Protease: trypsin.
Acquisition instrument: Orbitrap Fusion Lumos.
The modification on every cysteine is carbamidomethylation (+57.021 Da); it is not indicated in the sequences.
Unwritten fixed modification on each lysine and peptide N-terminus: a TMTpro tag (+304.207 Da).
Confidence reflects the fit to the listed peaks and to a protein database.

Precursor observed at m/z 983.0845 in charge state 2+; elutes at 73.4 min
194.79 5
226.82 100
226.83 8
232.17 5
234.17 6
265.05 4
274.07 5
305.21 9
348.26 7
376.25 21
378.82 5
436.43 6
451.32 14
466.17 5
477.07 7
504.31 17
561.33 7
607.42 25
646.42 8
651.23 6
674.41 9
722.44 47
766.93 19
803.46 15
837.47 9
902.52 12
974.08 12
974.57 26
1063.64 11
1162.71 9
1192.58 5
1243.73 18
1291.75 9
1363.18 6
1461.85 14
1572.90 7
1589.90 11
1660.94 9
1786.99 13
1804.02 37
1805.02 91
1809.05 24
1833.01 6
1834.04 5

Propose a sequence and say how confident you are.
{"AQGIEVLLDDRK": "high"}

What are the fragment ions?
y(3)	722.44
prec-NH3++	974.57
y(2)	607.42
b(1)	376.25
b(9)	1243.73
b(2)	504.31
b(5)	803.46
y(10)	1461.85
y(1)	451.32
b(6)	902.52
prec-H2O++	974.08
y(11)	1589.90
y(6)	1063.64
y(4)	837.47
y(8)	1291.75
y(7)	1162.71
whole tag	305.21
b(4)	674.41
a(4)	646.42
y(11)-NH3	1572.90
a(1)	348.26
b(3)	561.33

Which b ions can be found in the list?
b1, b2, b3, b4, b5, b6 and b9.